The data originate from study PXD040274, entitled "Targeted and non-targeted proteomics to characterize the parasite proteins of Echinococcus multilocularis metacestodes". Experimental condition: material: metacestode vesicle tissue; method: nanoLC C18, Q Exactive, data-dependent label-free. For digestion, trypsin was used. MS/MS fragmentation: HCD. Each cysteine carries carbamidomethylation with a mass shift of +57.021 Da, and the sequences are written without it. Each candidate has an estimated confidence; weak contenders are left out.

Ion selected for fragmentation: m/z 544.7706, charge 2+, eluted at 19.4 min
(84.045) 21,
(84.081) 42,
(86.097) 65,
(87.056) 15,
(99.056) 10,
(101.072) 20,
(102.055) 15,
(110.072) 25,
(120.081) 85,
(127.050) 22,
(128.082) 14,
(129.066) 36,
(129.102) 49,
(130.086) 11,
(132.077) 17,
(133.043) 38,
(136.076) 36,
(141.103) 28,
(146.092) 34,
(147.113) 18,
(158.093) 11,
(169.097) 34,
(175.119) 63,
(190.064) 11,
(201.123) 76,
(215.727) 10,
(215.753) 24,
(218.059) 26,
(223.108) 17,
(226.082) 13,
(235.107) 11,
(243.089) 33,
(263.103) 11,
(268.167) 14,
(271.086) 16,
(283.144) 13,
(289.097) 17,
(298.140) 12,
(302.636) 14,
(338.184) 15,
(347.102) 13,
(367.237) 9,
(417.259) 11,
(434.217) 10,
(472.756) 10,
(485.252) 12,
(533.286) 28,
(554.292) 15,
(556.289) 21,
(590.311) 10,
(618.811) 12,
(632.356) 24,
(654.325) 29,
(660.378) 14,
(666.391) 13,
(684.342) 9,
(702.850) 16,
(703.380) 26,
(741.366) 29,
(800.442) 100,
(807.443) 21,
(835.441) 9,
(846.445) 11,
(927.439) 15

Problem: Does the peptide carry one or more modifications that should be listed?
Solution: No modification to report.

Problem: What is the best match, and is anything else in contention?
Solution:
- QCPAVVVCR: 99%

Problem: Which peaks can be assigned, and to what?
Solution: Imm-Q-17 (84.045), a1 (101.072), Imm-C(cam) (133.043), y1-17 (158.093), y1 (175.119), int. PAV (268.167), b2-18 (271.086), b2 (289.097), int. PAVV (367.237), y3 (434.217), y4 (533.286), y5 (632.356), y7 (800.442)

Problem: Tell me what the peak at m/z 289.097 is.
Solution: m/z 289.097 corresponds to b2, i.e. the first 2 residues (QC), charge 1+.

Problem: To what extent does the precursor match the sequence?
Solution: Theoretical m/z = 544.7706, thus error = 0.0 ppm.